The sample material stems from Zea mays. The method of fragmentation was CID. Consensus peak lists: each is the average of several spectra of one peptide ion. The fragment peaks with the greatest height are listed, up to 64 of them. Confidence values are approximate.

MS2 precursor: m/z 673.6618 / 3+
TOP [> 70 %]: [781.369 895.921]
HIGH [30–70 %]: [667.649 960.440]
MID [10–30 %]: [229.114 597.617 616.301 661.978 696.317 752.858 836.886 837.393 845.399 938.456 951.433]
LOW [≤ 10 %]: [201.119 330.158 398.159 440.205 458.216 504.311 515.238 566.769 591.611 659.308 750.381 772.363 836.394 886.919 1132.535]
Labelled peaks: a2 = 201.119, b2 = 229.114, b3 = 330.158, b4-H2O = 440.205, b4 = 458.216, y4 = 504.311, b5 = 515.238, y10(2+) = 566.769, y16(3+) = 597.617, y11(2+) = 616.301, prec-H2O(3+) = 667.649, y12(2+) = 696.317, y6 = 750.381, y13(2+) = 752.858, y14-H2O(2+) = 772.363, y14(2+) = 781.369, y15-H2O(2+) = 836.394, y15-NH3(2+) = 836.886, y15-NH3(2+) M+1 = 837.393, y15(2+) = 845.399, y16-H2O(2+) = 886.919, y16(2+) = 895.921, y8 = 938.456, y17-H2O(2+) = 951.433, y17(2+) = 960.440, y10 = 1132.535
Hits:
  VETQGIC(+57.02)VGHTSMDMLLK, probability 0.99
Theoretical neutral mass: 2017.9635 Da
Share of listed intensity explained: 95%
Residues whose order the peaks leave open: G9-H10, T11-S12, M13-D14, M15-K18